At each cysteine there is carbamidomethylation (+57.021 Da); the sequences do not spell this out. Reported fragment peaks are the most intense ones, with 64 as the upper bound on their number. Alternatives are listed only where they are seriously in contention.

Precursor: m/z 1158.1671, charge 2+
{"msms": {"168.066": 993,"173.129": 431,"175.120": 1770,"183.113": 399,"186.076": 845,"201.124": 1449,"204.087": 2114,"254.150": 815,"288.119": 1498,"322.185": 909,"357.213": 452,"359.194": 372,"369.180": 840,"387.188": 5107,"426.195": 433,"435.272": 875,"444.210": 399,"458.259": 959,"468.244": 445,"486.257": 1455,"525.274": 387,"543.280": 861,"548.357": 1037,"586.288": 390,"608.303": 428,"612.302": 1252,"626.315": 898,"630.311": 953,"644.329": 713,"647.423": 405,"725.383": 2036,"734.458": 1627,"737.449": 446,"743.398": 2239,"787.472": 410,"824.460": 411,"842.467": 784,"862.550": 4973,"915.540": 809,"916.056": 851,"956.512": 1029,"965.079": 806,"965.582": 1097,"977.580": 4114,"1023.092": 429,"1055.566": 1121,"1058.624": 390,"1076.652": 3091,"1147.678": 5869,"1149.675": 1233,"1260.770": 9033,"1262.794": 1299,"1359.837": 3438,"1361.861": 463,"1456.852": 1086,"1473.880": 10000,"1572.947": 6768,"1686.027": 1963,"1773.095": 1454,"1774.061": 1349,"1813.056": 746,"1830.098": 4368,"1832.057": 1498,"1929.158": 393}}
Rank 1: VTADVGSLVNVLAVDKSVLLFR
Assignment confidence: almost certain
Mods: none | Calculated monoisotopic mass: 2314.3260 Da | Backbone bonds with an ion: 19 of 21 | Organism: Dreissena polymorpha | Stretches of unproven order: V1-T2, A3-D4
Fragment matches: 175.120 [y1]; 322.185 [y2]; 435.272 [y3]; 548.357 [y4]; 647.423 [y5]; 734.458 [y6]; 862.550 [y7]; 977.580 [y8]; 1076.652 [y9]; 1147.678 [y10]; 1260.770 [y11]; 1359.837 [y12]; 1473.880 [y13]; 737.449 [y13++]; 1572.947 [y14]; 1686.027 [y15]; 1773.095 [y16]; 1830.098 [y17]; 915.540 [y17++]; 1929.158 [y18]; 965.079 [y18++]; 201.124 [b2]; 387.188 [b4]; 486.257 [b5]; 543.280 [b6]; 630.311 [b7]; 743.398 [b8]; 842.467 [b9]; 956.512 [b10]; 1055.566 [b11]; 1058.624 [y9-H2O]; 1456.852 [y13-NH3]; 1813.056 [y17-NH3]; 183.113 [b2-H2O]; 254.150 [b3-H2O]; 369.180 [b4-H2O]; 468.244 [b5-H2O]; 525.274 [b6-H2O]; 612.302 [b7-H2O]; 725.383 [b8-H2O]; 824.460 [b9-H2O]; 173.129 [a2]; 359.194 [a4]; 458.259 [a5]; 1149.675 [precursor-NH3++]; 288.119 [int(TAD)]; 357.213 [int(VGSL)]; 965.582 [y18++ isotope]

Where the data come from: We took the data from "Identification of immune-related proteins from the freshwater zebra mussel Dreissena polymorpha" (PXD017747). The sample was obtained from Dreissena polymorpha. Digestion was done with trypsin. Spectrometer: Q Exactive HF.